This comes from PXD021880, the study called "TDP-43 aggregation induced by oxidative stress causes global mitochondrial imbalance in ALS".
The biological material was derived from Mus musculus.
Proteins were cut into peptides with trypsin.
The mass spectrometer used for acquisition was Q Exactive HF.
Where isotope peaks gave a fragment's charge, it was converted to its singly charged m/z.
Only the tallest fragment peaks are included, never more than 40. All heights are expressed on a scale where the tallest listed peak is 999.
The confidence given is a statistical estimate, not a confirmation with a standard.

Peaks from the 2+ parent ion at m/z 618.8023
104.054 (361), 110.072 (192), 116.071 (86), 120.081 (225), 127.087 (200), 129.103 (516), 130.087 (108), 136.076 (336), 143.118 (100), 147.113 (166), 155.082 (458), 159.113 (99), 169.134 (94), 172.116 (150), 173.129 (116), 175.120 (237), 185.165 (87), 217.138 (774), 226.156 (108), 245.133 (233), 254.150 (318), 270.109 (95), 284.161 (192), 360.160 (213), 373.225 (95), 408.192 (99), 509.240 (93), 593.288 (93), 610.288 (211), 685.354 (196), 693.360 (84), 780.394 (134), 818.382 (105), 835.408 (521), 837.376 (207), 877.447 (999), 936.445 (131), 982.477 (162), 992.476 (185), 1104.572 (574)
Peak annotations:
147.11 → y1
408.19 → y3
509.24 → y4
610.29 → y5
780.39 → y7
877.45 → y8
992.48 → y9
245.13 → b2
360.16 → b3
129.10 → y1-H2O
130.09 → y1-NH3
217.14 → a2
270.11 → int DPG
104.05 → Imm-M
Call: MLDPGLTTC[Propionamide]SK
Assignment confidence: fair, 75%
Precursor neutral mass: 1235.590 Da